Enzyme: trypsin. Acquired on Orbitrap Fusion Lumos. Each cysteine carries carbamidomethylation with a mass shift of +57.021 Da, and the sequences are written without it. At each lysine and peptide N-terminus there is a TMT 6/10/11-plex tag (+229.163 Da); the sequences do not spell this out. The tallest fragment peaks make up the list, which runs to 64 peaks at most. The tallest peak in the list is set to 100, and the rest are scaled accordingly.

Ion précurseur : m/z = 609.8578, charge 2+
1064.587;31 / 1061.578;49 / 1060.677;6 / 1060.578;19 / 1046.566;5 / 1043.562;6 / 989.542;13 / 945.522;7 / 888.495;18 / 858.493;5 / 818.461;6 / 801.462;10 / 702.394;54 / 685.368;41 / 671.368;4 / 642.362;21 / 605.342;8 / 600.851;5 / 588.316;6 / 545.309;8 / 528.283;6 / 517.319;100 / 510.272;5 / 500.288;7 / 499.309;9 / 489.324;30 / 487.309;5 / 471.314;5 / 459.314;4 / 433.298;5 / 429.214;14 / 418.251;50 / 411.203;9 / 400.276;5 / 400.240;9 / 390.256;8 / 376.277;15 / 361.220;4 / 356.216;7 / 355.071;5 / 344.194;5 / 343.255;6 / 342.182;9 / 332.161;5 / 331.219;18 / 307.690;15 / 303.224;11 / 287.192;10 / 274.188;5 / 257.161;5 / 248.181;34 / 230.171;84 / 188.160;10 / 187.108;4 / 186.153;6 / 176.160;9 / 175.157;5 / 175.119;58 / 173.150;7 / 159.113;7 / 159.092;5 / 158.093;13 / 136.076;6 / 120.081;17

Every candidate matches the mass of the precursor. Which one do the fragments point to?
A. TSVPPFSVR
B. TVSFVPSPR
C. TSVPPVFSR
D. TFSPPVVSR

TSVPPFSVR, candidate A.

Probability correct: 0.99
Labelled peaks: 175.119 = y_1; 274.188 = y_2; 361.220 = y_3; 605.342 = y_5; 702.394 = y_6; 801.462 = y_7; 888.495 = y_8; 331.219 = b_1; 418.251 = b_2; 517.319 = b_3; 858.493 = b_6; 945.522 = b_7; 158.093 = y_1-NH3; 257.161 = y_2-NH3; 344.194 = y_3-NH3; 588.316 = y_5-NH3; 685.368 = y_6-NH3; 400.240 = b_2-H2O; 499.309 = b_3-H2O; 303.224 = a_1; 390.256 = a_2; 489.324 = a_3; 600.851 = parent-H2O++; 159.113 = SV-CO internal; 187.108 = SV internal; 332.161 = PFS internal; 342.182 = PPF internal; 429.214 = PPFS internal; 528.283 = PPFSV internal; 120.081 = Imm-F; 230.171 = cleaved tag